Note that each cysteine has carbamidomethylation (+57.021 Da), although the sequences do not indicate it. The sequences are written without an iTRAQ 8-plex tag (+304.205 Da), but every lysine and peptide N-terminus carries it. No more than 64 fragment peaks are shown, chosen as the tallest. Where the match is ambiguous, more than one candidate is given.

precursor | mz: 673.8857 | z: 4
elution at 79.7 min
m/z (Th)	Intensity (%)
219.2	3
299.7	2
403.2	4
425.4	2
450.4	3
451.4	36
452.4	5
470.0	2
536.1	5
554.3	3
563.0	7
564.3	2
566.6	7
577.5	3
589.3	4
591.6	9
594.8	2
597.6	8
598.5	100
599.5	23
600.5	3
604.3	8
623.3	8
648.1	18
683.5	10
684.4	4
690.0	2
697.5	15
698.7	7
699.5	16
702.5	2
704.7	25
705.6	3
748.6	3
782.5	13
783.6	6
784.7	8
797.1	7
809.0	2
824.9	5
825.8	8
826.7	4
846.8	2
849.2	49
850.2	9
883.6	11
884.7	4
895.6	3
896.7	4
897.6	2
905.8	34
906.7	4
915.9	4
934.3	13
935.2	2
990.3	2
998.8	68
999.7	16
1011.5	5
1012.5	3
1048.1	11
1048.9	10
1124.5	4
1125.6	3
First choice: TKDDIIICEIGEVFK (near certain)
PTMs: only the fixed ones; Formula: C100[13C]21H202N27[15N]3O35S; Precursor error: -5.5 ppm; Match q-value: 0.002; Source protein: Sorting and assembly machinery component 50 homolog (Samm50, Q6AXV4); Protein positions: 58-72; Order taken from the database: T1-I5
Peak assignments: 451.4 (y1) | 452.4 (y1 13C) | 591.6 (b5 2+) | 598.5 (y2) | 599.5 (y2 13C) | 648.1 (b6 2+) | 697.5 (y3) | 698.7 (y3 13C) | 704.7 (b7 2+) | 784.7 (b8 2+) | 849.2 (b9 2+) | 883.6 (y5) | 884.7 (y5 13C) | 905.8 (b10 2+) | 934.3 (b11 2+) | 998.8 (b12 2+) | 1048.1 (b13 2+)

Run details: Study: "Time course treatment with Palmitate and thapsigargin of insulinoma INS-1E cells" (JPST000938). Species: Rattus rattus. Conditions of this sample: material: INS-1E insulinoma cells; strain: INS-1E. Cleavage enzyme: trypsin. Instrument used: LTQ Orbitrap Velos. Fragmentation used: CID. Fragment tolerance: 0.5 m/z.